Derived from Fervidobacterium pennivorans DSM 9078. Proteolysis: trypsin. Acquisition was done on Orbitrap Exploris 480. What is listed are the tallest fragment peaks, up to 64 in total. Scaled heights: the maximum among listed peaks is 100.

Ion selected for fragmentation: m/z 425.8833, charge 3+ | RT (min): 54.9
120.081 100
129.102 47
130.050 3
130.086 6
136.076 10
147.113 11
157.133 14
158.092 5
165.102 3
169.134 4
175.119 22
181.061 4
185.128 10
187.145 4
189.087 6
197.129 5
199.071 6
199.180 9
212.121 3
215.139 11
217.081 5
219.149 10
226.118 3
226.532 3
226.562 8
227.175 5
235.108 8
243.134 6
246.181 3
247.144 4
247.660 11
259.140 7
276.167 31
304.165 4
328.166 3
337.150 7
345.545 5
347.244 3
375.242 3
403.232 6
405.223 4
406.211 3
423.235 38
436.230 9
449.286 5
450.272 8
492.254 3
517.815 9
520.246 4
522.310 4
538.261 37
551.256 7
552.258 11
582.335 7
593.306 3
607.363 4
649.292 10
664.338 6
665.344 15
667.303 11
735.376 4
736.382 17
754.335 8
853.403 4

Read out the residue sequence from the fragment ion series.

Since the precursor at m/z 425.8833 has charge 3+, its neutral mass is 1274.628 Da.

y ladder, read from the C-terminal end, beginning with water plus a proton (19.018):
y1 175.119: +156.101 = R
y(n) 538.261: +363.142 = an unresolved gap
y(n) 667.303: +129.042 = E
y(n) 754.335: +87.032 = S
From the end of the y ladder to the whole peptide (MH+): 521.30 = an unresolved gap

Start at 1.007 (a proton) and follow the b series from the N-terminus:
b2 276.167: +275.160 = a gap that may be F + K (this step gives no order)
b3 423.235: +147.068 = F
b4 522.310: +99.075 = V
b(n) 853.403: +331.093 = an unresolved gap
What is left from the last b ion to MH+ less water: 404.22 = an unresolved gap

b 853.403 plus y 538.261 differs from the neutral mass plus two protons by 115.02 = D
b 853.403 plus y 175.119 differs from the neutral mass plus two protons by 248.12 = a gap that may be F + T (this step gives no order)

These steps get as far as [275.160]FVSED[248.12]R, leaving the gaps open.

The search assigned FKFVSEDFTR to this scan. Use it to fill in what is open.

- FK: calculated 275.163, observed 275.160
- FT: calculated 248.116, observed 248.12
The whole peptide comes to 1274.630 Da, against 1274.628 measured.

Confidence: secure
Peaks accounted for: 175.119 is y1, 538.261 is y4, 667.303 is y5, 754.335 is y6, 276.167 is b2, 423.235 is b3, 212.121 is b3++, 522.310 is b4, 853.403 is b7, 551.256 is b9++, 158.092 is y1-NH3, 520.246 is y4-H2O, 649.292 is y5-H2O, 259.140 is b2-NH3, 405.223 is b3-H2O, 406.211 is b3-NH3, 189.087 is internal-SE-CO, 199.071 is internal-SE-H2O, 217.081 is internal-SE, 219.149 is internal-FV-CO, 247.144 is internal-FV, 120.081 is F immonium